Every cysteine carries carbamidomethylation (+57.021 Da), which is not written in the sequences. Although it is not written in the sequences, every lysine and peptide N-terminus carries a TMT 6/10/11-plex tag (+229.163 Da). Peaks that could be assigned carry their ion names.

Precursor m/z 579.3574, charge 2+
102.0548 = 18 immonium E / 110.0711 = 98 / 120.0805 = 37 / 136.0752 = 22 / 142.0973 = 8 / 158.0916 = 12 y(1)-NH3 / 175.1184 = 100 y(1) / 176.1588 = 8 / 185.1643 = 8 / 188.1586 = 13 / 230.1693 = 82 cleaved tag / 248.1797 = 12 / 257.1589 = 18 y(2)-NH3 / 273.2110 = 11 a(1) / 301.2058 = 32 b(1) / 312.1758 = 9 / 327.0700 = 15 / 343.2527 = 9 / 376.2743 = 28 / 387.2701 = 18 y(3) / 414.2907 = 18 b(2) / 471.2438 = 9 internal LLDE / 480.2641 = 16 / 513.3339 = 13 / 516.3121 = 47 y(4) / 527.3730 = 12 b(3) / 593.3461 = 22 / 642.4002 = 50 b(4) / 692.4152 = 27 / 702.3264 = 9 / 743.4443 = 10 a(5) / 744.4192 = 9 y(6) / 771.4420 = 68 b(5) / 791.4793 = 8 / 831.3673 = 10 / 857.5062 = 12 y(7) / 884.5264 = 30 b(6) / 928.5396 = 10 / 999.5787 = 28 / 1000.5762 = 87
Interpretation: ALLDEIVR (secure, 99%)
Mods: only the fixed ones
Chemical formula: C49[13C]4H93N12[15N]O15
Monoisotopic mass: 1156.7019 Da
Mass error: -1.4 ppm
Share of listed intensity explained: 53%
Source protein: Histidine ammonia-lyase (NEMVEDRAFT_v1g160941, A7RNI1)
Position in protein: 151-158
Organism: Nematostella vectensis
Observed mass: 1156.700 Da

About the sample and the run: The sample was prepared from Nematostella vectensis. The study defines the extracellular matrix proteome (matrisome) of the sea anemone Nematostella vectensis and how it changes across life stages. Decellularized mesoglea from planula larvae (3 dpf), primary polyps (10 dpf) and adults was analysed in biological triplicates by TMT9plex quantitative proteomics with high pH fractionation. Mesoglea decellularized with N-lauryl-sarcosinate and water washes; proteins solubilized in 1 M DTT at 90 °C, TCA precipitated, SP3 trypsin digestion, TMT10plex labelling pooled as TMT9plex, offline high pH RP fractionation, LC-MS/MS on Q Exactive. Sample conditions: material: decellularized mesoglea (extracellular matrix). The peptides come from proteins digested with trypsin. Run on Q Exactive.